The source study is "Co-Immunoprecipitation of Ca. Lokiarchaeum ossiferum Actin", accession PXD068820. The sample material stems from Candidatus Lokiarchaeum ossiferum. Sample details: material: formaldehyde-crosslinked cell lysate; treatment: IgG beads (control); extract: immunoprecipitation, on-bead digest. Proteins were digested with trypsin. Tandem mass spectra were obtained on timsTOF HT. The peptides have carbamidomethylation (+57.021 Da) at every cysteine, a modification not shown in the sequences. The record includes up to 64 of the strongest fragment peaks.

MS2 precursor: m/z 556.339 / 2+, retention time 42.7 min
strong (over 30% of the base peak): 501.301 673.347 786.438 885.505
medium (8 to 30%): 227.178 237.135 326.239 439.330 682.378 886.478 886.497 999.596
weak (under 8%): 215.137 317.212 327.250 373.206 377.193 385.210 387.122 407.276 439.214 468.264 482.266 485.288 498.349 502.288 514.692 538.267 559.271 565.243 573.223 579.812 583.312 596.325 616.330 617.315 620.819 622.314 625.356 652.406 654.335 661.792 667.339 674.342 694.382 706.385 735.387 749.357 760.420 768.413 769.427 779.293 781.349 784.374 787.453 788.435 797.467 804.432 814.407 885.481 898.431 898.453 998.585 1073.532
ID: IIVIGDPSIGK
Est. probability: 99%
Calculated mass: 1110.6649 Da | Explained intensity: 59% | Backbone bonds with an ion: 7 of 10 | Protein match: GTP-binding protein (NEF87_000412, A0ABY6HML5) | Order taken from the database: P7-S8, I9-K11
Fragment annotation:
ion	m/z
y9	885.51
y8	786.44
y7	673.35
y5	501.30
b2	227.18
b3	326.24
b4	439.33
y8-NH3(2+)	385.21
y3	317.21
y8-H2O	768.41
y6	616.33
y10	998.59